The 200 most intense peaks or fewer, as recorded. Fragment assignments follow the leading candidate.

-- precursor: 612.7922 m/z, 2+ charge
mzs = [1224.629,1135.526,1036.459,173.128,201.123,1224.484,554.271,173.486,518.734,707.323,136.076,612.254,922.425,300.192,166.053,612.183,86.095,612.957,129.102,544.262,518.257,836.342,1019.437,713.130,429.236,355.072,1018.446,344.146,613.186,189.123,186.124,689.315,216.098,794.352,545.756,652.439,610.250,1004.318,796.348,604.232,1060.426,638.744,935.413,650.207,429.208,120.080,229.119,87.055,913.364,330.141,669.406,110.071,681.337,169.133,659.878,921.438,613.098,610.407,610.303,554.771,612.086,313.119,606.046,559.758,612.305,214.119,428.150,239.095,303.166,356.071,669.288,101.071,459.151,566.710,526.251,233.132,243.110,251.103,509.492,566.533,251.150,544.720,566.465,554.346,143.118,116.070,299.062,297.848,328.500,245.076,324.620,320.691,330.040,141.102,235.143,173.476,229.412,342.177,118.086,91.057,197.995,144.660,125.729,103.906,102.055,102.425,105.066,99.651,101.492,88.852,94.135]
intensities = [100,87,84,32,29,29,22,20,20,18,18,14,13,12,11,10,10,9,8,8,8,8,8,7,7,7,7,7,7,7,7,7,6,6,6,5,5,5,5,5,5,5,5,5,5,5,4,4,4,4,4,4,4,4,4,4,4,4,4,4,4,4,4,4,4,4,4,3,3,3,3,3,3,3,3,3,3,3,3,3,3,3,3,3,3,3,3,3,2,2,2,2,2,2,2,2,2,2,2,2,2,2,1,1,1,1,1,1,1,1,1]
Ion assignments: 189.12 (y2), 303.17 (y3), 518.26 (y5), 796.35 (y7), 201.12 (b2), 300.19 (b3), 429.24 (b4), 544.26 (b5), 707.32 (b6), 794.35 (b7), 1036.46 (b9), 1135.53 (b10), 526.25 (b5-18), 689.32 (b6-18), 1018.45 (b9-18), 1019.44 (b9-17), 173.13 (a2), 186.12 (NV-28 internal), 214.12 (NV internal), 216.10 (SQ internal), 229.12 (VE internal), 243.11 (QN internal), 245.08 (ED internal), 251.10 (YS internal), 330.14 (SQN internal), 342.18 (QNV internal), 344.15 (VED internal), 429.21 (SQNV internal), 86.10 (imm L/I), 87.06 (imm N), 101.07 (imm Q), 102.06 (imm E), 136.08 (imm Y)
What it could be:
1) SLVEDYSQNVA | 0.99
Chemical formula: C52H81N13O21 | Calculated mass: 1223.5670 Da | Explained intensity: 46% | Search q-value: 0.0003 | Source protein: DNA mismatch repair protein Msh6 (MSH6, P52701) | Order not fixed by the main ion series: S1-L2

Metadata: This sample is of Homo sapiens origin. Sample conditions: run type: fraction series; strain: SK-N-MC expressing HLA-A*02:01; material: cells; health: Ewing sarcoma; treatment: untreated; extract: HLA class I peptides (bb7.2 immunoprecipitation); fraction: 6. Undigested sample; no protease applied. Spectra were acquired on Orbitrap Fusion.